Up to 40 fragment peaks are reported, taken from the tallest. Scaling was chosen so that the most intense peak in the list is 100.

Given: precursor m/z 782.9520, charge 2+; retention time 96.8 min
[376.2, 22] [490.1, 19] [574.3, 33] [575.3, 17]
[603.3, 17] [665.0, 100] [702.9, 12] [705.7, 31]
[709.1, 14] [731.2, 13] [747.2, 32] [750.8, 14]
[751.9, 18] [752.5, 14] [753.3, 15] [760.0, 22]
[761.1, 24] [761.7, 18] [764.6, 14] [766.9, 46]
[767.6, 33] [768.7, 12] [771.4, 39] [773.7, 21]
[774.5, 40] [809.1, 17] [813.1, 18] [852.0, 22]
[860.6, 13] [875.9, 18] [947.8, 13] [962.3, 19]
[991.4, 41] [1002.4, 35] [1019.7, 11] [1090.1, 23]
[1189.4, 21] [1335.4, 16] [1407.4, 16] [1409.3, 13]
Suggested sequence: [TMT6plex]-PYLGSEDVVK[TMT6plex] (confidence 0.95)
Modifications: a TMT 6/10/11-plex tag on the N-terminus and a TMT 6/10/11-plex tag on K10
Calculated mass: 1563.8914 Da
Precursor mass error: -1.2 ppm
Share of listed intensity explained: 24%
Bond coverage: 5 of 9
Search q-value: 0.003
What each peak is:
376.2: y1
490.1: b2
574.3: y3
603.3: b3
747.2: b5
773.7: parent-H2O++
962.3: y7
991.4: b7
1189.4: b9

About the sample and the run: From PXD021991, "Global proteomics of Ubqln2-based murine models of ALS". Organisms in this study: Homo sapiens and Mus musculus. Experimental condition: material: hippocampus; tmt channels: Ubqln2 knockout and wild type littermates mixed; method: TMT10-plex SPS-MS3, Orbitrap Fusion; fraction: 7. The proteins underwent trypsin digestion. The data were collected using CID fragmentation. Fragment m/z values are accurate only to about 0.5.